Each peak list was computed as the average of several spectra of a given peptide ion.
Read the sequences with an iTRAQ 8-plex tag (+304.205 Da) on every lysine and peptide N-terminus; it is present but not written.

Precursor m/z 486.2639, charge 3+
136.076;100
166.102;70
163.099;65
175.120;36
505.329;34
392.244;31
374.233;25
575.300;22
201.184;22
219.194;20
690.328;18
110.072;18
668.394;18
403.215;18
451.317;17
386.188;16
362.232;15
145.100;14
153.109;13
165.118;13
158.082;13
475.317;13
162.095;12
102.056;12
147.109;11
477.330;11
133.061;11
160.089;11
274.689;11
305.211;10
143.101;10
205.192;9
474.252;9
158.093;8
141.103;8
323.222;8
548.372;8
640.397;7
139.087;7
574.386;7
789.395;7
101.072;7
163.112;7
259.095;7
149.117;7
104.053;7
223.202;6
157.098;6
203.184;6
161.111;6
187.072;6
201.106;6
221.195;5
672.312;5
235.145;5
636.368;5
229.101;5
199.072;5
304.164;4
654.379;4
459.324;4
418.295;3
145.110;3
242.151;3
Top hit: SLYVDTAPMR - 99%
Modified residues: only the fixed ones
Calculated mass: 1455.7699 Da
Explained intensity: 38%
Bond coverage: 8 of 9
Protein: PhoH-like protein (ybeZ, P0A9K3)
Protein's organism: Escherichia coli
Assigned peaks:
136.076;100 (imm. Y)
166.102;70 (?)
163.099;65 (?)
175.120;36 (y1+)
505.329;34 (b2+)
392.244;31 (b1+)
374.233;25 (?)
575.300;22 (y5+)
201.184;22 (?)
219.194;20 (?)
690.328;18 (y6+)
110.072;18 (?)
668.394;18 (b3+)
403.215;18 (y3+)
451.317;17 (?)
386.188;16 (y3-NH3+)
362.232;15 (?)
145.100;14 (?)
153.109;13 (?)
165.118;13 (?)
158.082;13 (?)
475.317;13 (?)
162.095;12 (?)
102.056;12 (?)
147.109;11 (?)
477.330;11 (?)
133.061;11 (?)
160.089;11 (?)
274.689;11 (?)
305.211;10 (cleaved tag)
143.101;10 (?)
205.192;9 (?)
474.252;9 (y4+)
158.093;8 (y1-NH3+)
141.103;8 (?)
323.222;8 (?)
548.372;8 (?)
640.397;7 (a3+)
139.087;7 (?)
574.386;7 (?)
789.395;7 (y7+)
101.072;7 (?)
163.112;7 (?)
259.095;7 (?)
149.117;7 (?)
104.053;7 (imm. M)
223.202;6 (?)
157.098;6 (?)
203.184;6 (?)
161.111;6 (?)
187.072;6 (?)
201.106;6 (?)
221.195;5 (?)
672.312;5 (y6-H2O+)
235.145;5 (?)
636.368;5 (?)
229.101;5 (?)
199.072;5 (?)
304.164;4 (?)
654.379;4 (?)
459.324;4 (?)
418.295;3 (?)
145.110;3 (?)
242.151;3 (?)

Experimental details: Sample organism: Escherichia coli. Tandem mass spectra were obtained by HCD.